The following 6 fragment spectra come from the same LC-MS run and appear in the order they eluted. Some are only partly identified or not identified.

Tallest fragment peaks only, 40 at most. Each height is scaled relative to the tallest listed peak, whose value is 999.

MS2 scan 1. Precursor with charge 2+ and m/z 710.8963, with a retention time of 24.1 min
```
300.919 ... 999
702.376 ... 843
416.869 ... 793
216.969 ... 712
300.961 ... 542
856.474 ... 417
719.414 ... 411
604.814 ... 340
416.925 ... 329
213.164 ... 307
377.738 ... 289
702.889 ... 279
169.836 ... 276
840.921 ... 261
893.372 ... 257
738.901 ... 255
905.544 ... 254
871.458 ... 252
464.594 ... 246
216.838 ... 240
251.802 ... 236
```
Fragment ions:
719.414,y7
856.474,y8 +H
604.814,y11++ +TNH
213.164,b2 +VI
702.376,b6
First choice: VITNHHSAIVSSR (0.90)

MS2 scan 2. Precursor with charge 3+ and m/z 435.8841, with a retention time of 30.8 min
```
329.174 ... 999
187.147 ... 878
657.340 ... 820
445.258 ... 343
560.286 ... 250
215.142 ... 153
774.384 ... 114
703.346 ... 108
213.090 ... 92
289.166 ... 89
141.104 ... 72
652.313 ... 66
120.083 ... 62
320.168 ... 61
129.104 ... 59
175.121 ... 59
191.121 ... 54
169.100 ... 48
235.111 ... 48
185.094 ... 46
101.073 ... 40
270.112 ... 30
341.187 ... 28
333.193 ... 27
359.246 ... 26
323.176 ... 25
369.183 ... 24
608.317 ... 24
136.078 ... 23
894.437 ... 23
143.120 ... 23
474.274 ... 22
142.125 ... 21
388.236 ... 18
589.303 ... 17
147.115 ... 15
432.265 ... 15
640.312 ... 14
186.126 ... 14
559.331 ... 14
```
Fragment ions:
175.121,y1 +R
333.193,y3 +AS
432.265,y4 +V
589.303,y6-NH3
703.346,y7-H2O
136.078,imm(Y)
First choice: GHYNIDSSVASR (0.90)

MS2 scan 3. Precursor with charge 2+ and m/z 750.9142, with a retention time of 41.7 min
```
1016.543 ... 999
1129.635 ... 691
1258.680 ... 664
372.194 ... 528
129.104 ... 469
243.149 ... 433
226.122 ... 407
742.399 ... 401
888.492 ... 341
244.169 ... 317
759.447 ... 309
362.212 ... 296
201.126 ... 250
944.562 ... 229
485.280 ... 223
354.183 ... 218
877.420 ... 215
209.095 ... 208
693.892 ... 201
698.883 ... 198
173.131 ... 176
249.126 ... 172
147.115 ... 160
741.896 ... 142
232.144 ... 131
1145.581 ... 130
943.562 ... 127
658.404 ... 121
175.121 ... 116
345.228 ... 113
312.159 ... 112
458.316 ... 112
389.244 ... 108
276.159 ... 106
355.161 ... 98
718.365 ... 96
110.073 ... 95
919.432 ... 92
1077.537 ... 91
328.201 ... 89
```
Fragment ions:
175.121,y1 +R
232.144,y2 +G
345.228,y3 +L
458.316,y4 +I
759.447,y7 +TAE
888.492,y8 +E
1016.543,y9 +Q
1129.635,y10 +I
1258.680,y11 +E
693.892,y12++ +K
243.149,b2 +NK
372.194,b3 +E
485.280,b4 +I
328.201,y3-NH3
226.122,b2-NH3
354.183,b3-H2O
742.399,precursor-NH3++
First choice: NKEIQETAEILGR (0.99)

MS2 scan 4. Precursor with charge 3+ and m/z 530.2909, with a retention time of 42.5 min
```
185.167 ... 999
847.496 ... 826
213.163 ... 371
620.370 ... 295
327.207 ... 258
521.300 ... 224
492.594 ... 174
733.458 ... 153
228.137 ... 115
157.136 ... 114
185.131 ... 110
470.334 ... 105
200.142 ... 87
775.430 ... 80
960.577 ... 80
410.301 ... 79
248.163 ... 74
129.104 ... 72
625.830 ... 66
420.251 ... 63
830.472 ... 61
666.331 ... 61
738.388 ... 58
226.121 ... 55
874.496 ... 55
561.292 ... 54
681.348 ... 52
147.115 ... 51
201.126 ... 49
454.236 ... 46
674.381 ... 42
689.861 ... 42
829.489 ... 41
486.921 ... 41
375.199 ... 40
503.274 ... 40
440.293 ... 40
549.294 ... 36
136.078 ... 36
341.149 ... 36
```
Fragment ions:
375.199,y3 +AER
666.331,y5 +YQ
625.830,y10++
689.861,y11++ +Q
738.388,y12++ +P
492.594,y12+++
454.236,b4
681.348,y11-NH3++
136.078,imm(Y)
First choice: LPQDIIDKYQAER (0.90)
Further peaks fit a co-eluting peptide: VINLVTTATK, charge 2, m/z 530.33; its peaks: y1 147.115, b2 213.163, y2 248.163, b3 327.207, y4 420.251, b4 440.293, y5 521.300, y6 620.370, y7 733.458, y8 847.496

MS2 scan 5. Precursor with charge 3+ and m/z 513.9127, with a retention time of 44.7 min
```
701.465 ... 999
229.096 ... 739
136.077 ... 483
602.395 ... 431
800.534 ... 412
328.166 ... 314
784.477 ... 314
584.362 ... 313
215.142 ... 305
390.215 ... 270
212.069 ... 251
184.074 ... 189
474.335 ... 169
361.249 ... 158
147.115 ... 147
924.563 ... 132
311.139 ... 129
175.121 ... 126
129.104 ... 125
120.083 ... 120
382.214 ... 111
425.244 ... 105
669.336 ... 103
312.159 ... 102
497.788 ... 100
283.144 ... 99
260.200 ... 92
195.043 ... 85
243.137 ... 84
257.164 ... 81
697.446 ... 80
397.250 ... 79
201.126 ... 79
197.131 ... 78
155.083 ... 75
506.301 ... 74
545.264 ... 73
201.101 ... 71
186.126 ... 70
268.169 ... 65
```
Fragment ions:
147.115,y1 +K
260.200,y2 +L
669.336,y5 +DM(+15.99)F
545.264,b5
129.104,y1-H2O
312.159,b3-NH3
120.083,imm(F)
136.077,imm(Y)
First choice: KEASEYYDM(+15.99)FLK (0.90)

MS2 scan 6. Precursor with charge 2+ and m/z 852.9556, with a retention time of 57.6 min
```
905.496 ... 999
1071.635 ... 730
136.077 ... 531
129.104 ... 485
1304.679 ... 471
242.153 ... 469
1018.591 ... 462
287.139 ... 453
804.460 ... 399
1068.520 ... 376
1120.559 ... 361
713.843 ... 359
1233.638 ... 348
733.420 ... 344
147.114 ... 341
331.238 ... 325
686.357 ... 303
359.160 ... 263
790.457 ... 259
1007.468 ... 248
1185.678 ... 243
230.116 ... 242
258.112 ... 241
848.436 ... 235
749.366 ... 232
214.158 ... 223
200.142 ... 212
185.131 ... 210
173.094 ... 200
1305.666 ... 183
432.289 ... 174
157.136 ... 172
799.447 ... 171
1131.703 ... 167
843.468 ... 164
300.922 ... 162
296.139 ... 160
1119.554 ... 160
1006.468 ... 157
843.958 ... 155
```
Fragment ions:
147.114,y1 +K
331.238,y3 +AL
790.457,y7
1071.635,y10 +PAL
1185.678,y11 +N
185.131,b2 +IA
242.153,b3 +G
129.104,y1-H2O
157.136,a2
214.158,a3
843.958,precursor-H2O++
First choice: IAGMM(+15.99)NPALSSWVALK (0.80); IAGM(+15.99)MNPALSSWVALK (0.10)
Further peaks fit a co-eluting peptide: SAHPNIEVGYTQELLTAETATLAK, charge 3, m/z 853.12; its peaks: b3 296.139, y4 432.289, y7 733.420, b7 749.366, y8 804.460, b8 848.436, y10 1018.591, b10 1068.520

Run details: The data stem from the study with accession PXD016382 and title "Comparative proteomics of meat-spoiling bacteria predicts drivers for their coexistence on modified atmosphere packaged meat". Experimental condition: material: bacterial cells; medium: meat simulation medium; time: exponential growth phase. Proteins were digested with trypsin. Acquired on Q Exactive HF-X with HCD.